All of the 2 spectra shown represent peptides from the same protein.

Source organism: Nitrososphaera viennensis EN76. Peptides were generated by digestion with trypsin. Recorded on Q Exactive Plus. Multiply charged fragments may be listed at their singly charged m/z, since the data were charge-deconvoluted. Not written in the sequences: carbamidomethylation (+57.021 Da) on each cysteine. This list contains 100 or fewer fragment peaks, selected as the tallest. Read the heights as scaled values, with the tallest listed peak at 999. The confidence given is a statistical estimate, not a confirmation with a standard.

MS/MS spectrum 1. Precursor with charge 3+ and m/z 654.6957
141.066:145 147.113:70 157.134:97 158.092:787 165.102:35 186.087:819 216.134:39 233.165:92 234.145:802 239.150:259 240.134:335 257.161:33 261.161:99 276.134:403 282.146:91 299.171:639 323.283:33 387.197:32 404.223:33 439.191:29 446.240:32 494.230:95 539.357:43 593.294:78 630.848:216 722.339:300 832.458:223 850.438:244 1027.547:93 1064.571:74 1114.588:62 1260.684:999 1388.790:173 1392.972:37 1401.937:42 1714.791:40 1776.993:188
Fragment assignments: 147.113 y1; 234.145 y2; 494.230 y4; 593.294 y5; 722.339 y6; 850.438 y7; 1064.571 y9; 1260.684 y11; 630.848 y11^2; 1388.790 y12; 832.458 y14^2; 1776.993 y15; 186.087 b2; 299.171 b3; 446.240 b4; 216.134 y2-H2O; 282.146 b3-NH3; 158.092 a2; 233.165 internal LF-CO; 257.161 internal QK; 261.161 internal LF; 276.134 internal FQ; 539.357 internal PVTLK
Candidate sequences:
#1 NALFQKPVTLKEVMESK: 99%

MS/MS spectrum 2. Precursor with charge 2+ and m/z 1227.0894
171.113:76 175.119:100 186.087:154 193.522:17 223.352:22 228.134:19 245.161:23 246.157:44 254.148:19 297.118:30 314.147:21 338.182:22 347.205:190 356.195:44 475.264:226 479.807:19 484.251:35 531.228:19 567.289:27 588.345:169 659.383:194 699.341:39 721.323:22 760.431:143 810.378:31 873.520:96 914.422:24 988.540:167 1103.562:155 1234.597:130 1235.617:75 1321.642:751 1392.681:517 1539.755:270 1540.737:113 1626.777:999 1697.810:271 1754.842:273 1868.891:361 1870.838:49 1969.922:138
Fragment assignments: 175.119 y1; 246.157 y2; 347.205 y3; 475.264 y4; 588.345 y5; 659.383 y6; 760.431 y7; 873.520 y8; 988.540 y9; 1103.562 y10; 1234.597 y11; 1321.642 y12; 1392.681 y13; 1539.755 y14; 1626.777 y15; 1697.810 y16; 1754.842 y17; 1868.891 y18; 1969.922 y19; 171.113 b2; 228.134 b3; 356.195 b4; 484.251 b5; 699.341 b7; 914.422 b10; 338.182 b4-H2O; 567.289 b6-H2O; 810.378 b9-NH3; 186.087 internal GQ; 314.147 internal GQQ
Candidate sequences:
#1 GIGQQTNGASFASMDDLTALQTAR: 99%

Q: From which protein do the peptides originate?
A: Acetoacetyl-CoA thiolase or ketoacyl-CoA thiolase (NVIE_004940, A0A060HD78).

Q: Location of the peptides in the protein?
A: NALFQKPVTLKEVMESK (165-181), GIGQQTNGASFASMDDLTALQTAR (222-245).

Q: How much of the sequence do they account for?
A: Residues covered: 41; residues in the protein: 365; coverage: 11%.